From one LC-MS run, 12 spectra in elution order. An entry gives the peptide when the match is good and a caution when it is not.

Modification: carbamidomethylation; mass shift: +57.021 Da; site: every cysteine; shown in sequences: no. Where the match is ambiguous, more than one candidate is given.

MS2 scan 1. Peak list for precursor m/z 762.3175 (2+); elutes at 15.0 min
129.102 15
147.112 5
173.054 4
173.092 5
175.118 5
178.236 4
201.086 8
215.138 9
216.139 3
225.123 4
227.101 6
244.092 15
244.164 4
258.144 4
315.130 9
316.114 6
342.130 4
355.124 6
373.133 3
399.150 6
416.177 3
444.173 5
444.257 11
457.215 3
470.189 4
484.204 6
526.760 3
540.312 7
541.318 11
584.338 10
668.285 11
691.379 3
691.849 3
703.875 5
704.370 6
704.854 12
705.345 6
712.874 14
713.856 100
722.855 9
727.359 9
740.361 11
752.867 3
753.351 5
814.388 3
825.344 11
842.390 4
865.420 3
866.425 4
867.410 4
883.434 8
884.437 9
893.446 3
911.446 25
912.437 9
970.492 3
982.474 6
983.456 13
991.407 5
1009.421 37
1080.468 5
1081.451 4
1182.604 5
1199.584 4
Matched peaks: y1 at 147.112 | y2 at 244.164 | y7 at 825.344 | y9 at 1009.421 | y10 at 1080.468 | b2 at 201.086 | b3 at 316.114 | b4 at 373.133 | b5 at 444.173 | y1-18 at 129.102 | y7-98 at 727.359 | y8-98 at 814.388 | y9-98 at 911.446 | y9-18 at 991.407 | y10-98 at 982.474 | b4-18 at 355.124 | b12-18 at 1081.451 | a2 at 173.092 | a5 at 416.177 | int. DGA at 244.092 | int. DGAA at 315.130
Interpretation: AEDGAAPSPSSET(ph)PK
Match confidence: 0.60
Other candidates: AEDGAAPSPSS(ph)ETPK (confidence 0.20); AEDGAAPSPS(ph)SETPK (confidence 0.15)

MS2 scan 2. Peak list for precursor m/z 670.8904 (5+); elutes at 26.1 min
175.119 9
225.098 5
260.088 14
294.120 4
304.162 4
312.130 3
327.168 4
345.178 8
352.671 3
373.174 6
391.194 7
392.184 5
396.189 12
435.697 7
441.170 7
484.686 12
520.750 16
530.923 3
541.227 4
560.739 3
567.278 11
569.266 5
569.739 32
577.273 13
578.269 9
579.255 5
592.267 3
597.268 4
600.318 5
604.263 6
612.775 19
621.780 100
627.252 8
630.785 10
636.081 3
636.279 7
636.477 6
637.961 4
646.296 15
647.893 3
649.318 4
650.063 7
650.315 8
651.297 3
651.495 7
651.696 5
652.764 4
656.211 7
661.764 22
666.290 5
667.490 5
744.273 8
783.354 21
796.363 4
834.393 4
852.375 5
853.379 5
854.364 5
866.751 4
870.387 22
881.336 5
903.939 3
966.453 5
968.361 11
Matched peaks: y5 at 567.278 | y6(2+) at 352.671 | y7(2+) at 396.189 | y14(3+) at 530.923 | y15(3+) at 569.266 | b3 at 312.130 | b3-18 at 294.120 | b6-98 at 656.211 | prec-98(5+) at 651.297 | prec-17(5+) at 667.490 | prec-98(5+) 13C at 651.495 | prec-98(5+) 13C2 at 651.696
Interpretation: SSHCDS(ph)PPRSQTPQDTNRAEIDSHSFGEK
Match confidence: 0.50
Other candidates: SSHCDSPPRSQT(ph)PQDTNRAEIDSHSFGEK (confidence 0.15); S(ph)SHCDSPPRSQTPQDTNRAEIDSHSFGEK (confidence 0.05); SSHCDSPPRS(ph)QTPQDTNRAEIDSHSFGEK (confidence 0.05)

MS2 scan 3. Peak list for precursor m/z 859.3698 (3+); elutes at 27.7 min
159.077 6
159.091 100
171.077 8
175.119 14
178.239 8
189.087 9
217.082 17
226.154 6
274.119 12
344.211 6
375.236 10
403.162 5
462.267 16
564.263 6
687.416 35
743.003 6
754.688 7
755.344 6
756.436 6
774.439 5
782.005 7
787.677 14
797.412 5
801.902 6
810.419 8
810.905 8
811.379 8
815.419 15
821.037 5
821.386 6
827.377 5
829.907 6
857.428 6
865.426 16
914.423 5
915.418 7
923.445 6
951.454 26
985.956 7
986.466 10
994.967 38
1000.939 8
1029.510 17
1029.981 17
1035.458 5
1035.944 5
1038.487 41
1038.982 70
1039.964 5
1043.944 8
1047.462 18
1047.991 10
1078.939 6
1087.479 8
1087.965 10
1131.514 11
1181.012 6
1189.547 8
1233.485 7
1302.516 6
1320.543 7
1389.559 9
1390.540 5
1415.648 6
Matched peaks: y1 at 175.119 | y3 at 375.236 | y4 at 462.267 | y6 at 687.416 | y6(2+) at 344.211 | y10(2+) at 564.263 | y17(2+) at 914.423 | y20(2+) at 1043.944 | y21(2+) at 1087.479 | b2 at 217.082 | b3 at 403.162 | y7-98 at 756.436 | y16-98(2+) at 829.907 | y17-98(2+) at 865.426 | y19-98(2+) at 951.454 | y20-98(2+) at 994.967 | y20-17(2+) at 1035.458 | y21-98(2+) at 1038.487 | y22-98(2+) at 1131.514 | a2 at 189.087 | int. AS at 159.077 | int. PK at 226.154 | int. WS at 274.119 | W immonium at 159.091 | y21-98(2+) 13C at 1038.982
Interpretation: TDWSSGDASRPSSDSADS(ph)PKSSLR
Match confidence: 0.60
Other candidates: TDWSSGDASRPSSDS(ph)ADSPKSSLR (confidence 0.20); TDWSSGDASRPSS(ph)DSADSPKSSLR (confidence 0.05); TDWSSGDASRPS(ph)SDSADSPKSSLR (confidence 0.05)

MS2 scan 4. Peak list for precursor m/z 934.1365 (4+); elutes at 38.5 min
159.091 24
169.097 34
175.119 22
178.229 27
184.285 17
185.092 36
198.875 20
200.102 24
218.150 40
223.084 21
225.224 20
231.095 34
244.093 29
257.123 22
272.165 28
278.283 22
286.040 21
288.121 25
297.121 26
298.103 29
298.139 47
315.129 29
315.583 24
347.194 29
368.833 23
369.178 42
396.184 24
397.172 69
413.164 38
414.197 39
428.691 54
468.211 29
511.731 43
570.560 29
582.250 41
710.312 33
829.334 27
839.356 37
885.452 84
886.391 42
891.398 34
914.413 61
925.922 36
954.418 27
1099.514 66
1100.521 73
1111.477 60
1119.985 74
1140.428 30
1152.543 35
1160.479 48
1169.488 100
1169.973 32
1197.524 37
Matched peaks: y2 at 218.150 | y3 at 347.194 | y10 at 1197.524 | b2 at 200.102 | b3 at 315.129 | b4 at 414.197 | y10-98 at 1099.514 | b3-18 at 297.121 | b3-17 at 298.103 | b4-18 at 396.184 | b4-17 at 397.172 | b5-17 at 468.211 | b6-18 at 582.250 | b7-18 at 710.312 | b8-17 at 839.356 | b11-18 at 1169.488 | int. GET at 288.121 | int. PAE at 298.139 | y10-98 13C at 1100.521
Interpretation: QADVADQQTTELPAENGETENQS(ph)PAS(ph)EEEKEAK
Match confidence: 0.45
Other candidates: QADVADQQTTELPAENGET(ph)ENQSPAS(ph)EEEKEAK (confidence 0.05)

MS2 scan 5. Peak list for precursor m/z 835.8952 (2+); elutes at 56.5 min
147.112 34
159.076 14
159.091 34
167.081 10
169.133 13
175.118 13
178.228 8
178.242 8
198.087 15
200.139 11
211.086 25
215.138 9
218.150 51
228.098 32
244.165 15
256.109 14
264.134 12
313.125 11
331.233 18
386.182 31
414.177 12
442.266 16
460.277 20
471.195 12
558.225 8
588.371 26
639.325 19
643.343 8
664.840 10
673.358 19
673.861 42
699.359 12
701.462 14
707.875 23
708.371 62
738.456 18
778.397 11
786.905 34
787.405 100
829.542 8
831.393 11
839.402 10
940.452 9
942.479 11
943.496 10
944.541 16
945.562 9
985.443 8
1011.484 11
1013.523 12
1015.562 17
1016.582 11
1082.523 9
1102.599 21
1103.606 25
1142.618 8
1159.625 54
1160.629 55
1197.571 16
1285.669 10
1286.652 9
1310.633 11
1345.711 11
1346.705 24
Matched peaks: y1 at 147.112 | y2 at 218.150 | y3 at 331.233 | y4 at 460.277 | y5 at 588.371 | y6 at 701.462 | y8 at 944.541 | y10 at 1102.599 | y11 at 1159.625 | y12 at 1345.711 | y12(2+) at 673.358 | b2 at 159.076 | y2-18 at 200.139 | y4-18 at 442.266 | y12-17(2+) at 664.840 | y13-98(2+) at 707.875 | b3-98 at 228.098 | b4-98 at 414.177 | b5-98 at 471.195 | b6-98 at 558.225 | b10-98 at 985.443 | prec-98(2+) at 786.905 | W immonium at 159.091 | y10 13C at 1103.606 | y11 13C at 1160.629
Interpretation: SAS(ph)WGSADQLKEIAK
Match confidence: 0.98
Other candidates: -
Calculated monoisotopic mass: 1669.7713 Da; Cleavages seen: 11 of 14; Stretches of unproven order: S1-A2, S6-A7, D8-Q9

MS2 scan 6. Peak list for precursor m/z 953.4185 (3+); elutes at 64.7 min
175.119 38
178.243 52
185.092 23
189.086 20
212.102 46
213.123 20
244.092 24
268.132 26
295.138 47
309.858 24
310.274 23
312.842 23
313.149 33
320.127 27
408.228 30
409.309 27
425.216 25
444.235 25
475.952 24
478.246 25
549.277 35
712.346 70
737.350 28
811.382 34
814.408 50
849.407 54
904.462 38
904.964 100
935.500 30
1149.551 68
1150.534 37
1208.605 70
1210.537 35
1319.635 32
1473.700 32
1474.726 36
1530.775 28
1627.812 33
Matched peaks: y1 at 175.119 | y4 at 478.246 | y5 at 549.277 | y6 at 712.346 | y7 at 849.407 | y11 at 1149.551 | y13 at 1319.635 | y16 at 1530.775 | y17 at 1627.812 | y17(2+) at 814.408 | b4-18 at 408.228 | int. GPG at 212.102 | int. PNT-18 at 295.138 | int. PNT at 313.149
Interpretation: LPNTYPNS(ph)PS(ph)PGPGGLGGSVHYATMAR
Match confidence: 0.55
Other candidates: LPNT(ph)YPNS(ph)PSPGPGGLGGSVHYATMAR (confidence 0.15); LPNT(ph)YPNSPS(ph)PGPGGLGGSVHYATMAR (confidence 0.10); LPNTY(ph)PNS(ph)PSPGPGGLGGSVHYATMAR (confidence 0.05)

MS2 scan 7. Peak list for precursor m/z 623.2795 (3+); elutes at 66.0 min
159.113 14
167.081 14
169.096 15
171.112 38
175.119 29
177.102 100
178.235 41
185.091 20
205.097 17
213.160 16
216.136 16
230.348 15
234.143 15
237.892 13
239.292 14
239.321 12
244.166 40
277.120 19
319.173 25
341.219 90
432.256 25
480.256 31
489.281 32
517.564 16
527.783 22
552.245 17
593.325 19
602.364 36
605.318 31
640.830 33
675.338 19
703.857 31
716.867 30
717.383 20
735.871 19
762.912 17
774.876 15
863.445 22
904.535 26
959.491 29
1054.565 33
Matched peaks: y1 at 175.119 | y3 at 319.173 | y4 at 432.256 | y5 at 489.281 | y6 at 602.364 | y7 at 717.383 | y10 at 1054.565 | y10(2+) at 527.783 | y12(2+) at 640.830 | b2 at 205.097 | y13-98(2+) at 675.338 | a2 at 177.102
Interpretation: GFDTS(ph)PEHSLDLGISGR
Match confidence: 0.95
Other candidates: -
Calculated monoisotopic mass: 1866.8149 Da; Cleavages seen: 9 of 16; Stretches of unproven order: G1-F2, D3-S5, P6-E7, H8-L10, S15-G16

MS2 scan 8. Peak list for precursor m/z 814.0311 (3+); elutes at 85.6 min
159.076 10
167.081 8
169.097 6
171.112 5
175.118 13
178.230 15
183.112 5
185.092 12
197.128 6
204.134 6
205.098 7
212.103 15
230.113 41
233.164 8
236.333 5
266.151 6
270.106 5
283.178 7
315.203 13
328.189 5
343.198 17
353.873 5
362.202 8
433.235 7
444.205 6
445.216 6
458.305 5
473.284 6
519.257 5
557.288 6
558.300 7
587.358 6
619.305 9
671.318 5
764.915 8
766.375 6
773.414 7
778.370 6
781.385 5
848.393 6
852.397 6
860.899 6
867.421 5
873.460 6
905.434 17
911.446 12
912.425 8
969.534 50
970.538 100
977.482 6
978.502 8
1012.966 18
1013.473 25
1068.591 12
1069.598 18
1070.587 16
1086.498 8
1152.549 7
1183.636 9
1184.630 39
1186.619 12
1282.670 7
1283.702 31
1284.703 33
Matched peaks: y2 at 204.134 | y4 at 362.202 | y5 at 433.235 | y7 at 619.305 | y8 at 766.375 | y14(2+) at 778.370 | b2 at 171.112 | b6 at 519.257 | y17-98(2+) at 912.425 | y20-98(2+) at 1012.966 | y21-98(2+) at 1086.498 | prec-98(3+) at 781.385 | y20-98(2+) 13C at 1013.473
Interpretation: GLFGGSGQT(ph)FDREELFGEASAGK
Match confidence: 0.80
Other candidates: GLFGGS(ph)GQTFDREELFGEASAGK (confidence 0.10)
Another precursor seems to contribute: TGAIVDVPVGEELLGR [z=2] - b2 at 159.076 | y1 at 175.118 | b3 at 230.113 | b4 at 343.198 | y4 at 458.305 | b6 at 557.288 | y7 at 773.414 | y9 at 969.534 | y11 at 1183.636

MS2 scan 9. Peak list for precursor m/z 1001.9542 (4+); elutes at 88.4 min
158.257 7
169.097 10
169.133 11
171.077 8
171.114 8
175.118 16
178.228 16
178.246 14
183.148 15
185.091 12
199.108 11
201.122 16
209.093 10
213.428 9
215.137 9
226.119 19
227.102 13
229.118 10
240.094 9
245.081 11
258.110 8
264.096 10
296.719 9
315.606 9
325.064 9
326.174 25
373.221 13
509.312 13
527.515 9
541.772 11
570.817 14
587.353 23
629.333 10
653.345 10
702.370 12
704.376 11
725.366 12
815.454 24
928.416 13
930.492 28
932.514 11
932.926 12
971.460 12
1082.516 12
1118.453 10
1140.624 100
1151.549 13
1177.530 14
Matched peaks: none made
Interpretation: not identified

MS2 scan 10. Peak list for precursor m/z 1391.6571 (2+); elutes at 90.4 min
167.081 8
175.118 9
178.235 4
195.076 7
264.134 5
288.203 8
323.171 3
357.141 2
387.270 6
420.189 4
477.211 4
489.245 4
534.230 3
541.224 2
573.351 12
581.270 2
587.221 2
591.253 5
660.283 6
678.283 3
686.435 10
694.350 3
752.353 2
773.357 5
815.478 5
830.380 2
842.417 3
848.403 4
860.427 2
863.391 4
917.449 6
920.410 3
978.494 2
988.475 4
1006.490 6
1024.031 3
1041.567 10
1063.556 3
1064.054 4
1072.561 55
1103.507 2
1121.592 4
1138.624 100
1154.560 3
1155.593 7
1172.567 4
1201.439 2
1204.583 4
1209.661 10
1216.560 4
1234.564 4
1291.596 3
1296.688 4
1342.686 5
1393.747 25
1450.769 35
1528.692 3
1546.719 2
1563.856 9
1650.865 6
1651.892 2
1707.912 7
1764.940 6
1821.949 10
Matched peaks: y1 at 175.118 | y2 at 288.203 | y3 at 387.270 | y4 at 573.351 | y5 at 686.435 | y6 at 815.478 | y8 at 1041.567 | y9 at 1138.624 | y10 at 1209.661 | y11 at 1296.688 | y12 at 1393.747 | y13 at 1450.769 | y14 at 1563.856 | y16 at 1707.912 | y17 at 1764.940 | y18 at 1821.949 | y20(2+) at 1024.031 | y21(2+) at 1072.561 | y23(2+) at 1204.583 | y9-17 at 1121.592 | y21-18(2+) at 1063.556 | y21-17(2+) at 1064.054 | y23-98(2+) at 1155.593 | b4-18 at 357.141 | b6-98 at 541.224 | b9-98 at 863.391 | b10-98 at 920.410 | b13-18 at 1201.439 | b14-98 at 1234.564 | b15-98 at 1291.596 | b18-98 at 1546.719 | int. PPQ at 323.171 | int. PS(ph)PPQ at 587.221
Interpretation: TGSEPS(ph)PPQGGGSLGPSAPPEEIWVLR
Match confidence: 0.98
Other candidates: -
Calculated monoisotopic mass: 2781.3011 Da; Cleavages seen: 19 of 26; Stretches of unproven order: T1-E4, P5-S6, P8-Q9, G12-S13, P20-E21

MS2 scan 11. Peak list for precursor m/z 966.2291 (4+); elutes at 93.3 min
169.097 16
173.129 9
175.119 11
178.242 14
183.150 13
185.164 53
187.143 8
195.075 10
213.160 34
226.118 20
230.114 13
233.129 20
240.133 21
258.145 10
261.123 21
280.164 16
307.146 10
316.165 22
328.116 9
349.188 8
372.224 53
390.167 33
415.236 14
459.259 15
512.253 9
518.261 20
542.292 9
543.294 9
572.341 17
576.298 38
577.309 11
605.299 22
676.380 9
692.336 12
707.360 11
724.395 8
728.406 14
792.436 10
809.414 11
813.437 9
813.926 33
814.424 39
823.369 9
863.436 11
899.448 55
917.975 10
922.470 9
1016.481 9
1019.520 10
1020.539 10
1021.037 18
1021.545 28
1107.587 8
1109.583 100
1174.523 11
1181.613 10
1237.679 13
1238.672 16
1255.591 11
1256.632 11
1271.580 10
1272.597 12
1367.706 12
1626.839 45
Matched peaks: y3 at 372.224 | y4 at 459.259 | y5 at 572.341 | y8 at 899.448 | y10 at 1109.583 | y11 at 1237.679 | y14 at 1626.839 | y14(2+) at 813.926 | y18(2+) at 1021.037 | b2 at 213.160 | y2-17 at 258.145 | a2 at 185.164 | int. PAF at 316.165 | int. PDD at 328.116 | int. PYE at 390.167 | int. PAFV at 415.236 | int. PYEK at 518.261 | y14(2+) 13C at 814.424 | y18(2+) 13C at 1021.545 | y11 13C at 1238.672
Interpretation: VLYS(ph)PISPLS(ph)PGHALEPAFVPYEKPLPDDISPQK
Match confidence: 0.35
Other candidates: VLYS(ph)PIS(ph)PLSPGHALEPAFVPYEKPLPDDISPQK (confidence 0.30); VLYSPIS(ph)PLS(ph)PGHALEPAFVPYEKPLPDDISPQK (confidence 0.20)

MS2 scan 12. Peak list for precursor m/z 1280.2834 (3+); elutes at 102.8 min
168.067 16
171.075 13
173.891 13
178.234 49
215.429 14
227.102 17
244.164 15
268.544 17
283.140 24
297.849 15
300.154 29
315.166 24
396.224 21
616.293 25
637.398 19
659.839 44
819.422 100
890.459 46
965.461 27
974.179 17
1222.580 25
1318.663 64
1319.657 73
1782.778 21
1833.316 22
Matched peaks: y7 at 819.422 | y8 at 890.459 | y12 at 1318.663 | y12(2+) at 659.839 | b3 at 300.154 | b9 at 965.461 | y3-18 at 315.166 | int. PE at 227.102 | int. PGQ at 283.140 | int. PGQL at 396.224 | int. PELFE at 616.293 | int. PGQLLK at 637.398 | y12 13C at 1319.657
Interpretation: IADFGFSNLFTPGQLLKTWCGS(ph)PPYAAPELFEGK
Match confidence: 0.25
Other candidates: IADFGFSNLFT(ph)PGQLLKTWCGSPPYAAPELFEGK (confidence 0.25); IADFGFSNLFTPGQLLKT(ph)WCGSPPYAAPELFEGK (confidence 0.05)

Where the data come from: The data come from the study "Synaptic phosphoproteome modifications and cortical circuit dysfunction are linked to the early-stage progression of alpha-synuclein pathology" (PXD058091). Sample source (organism): Mus musculus. Enzyme: trypsin. Note that the data were acquired on Orbitrap Fusion Lumos with HCD fragmentation.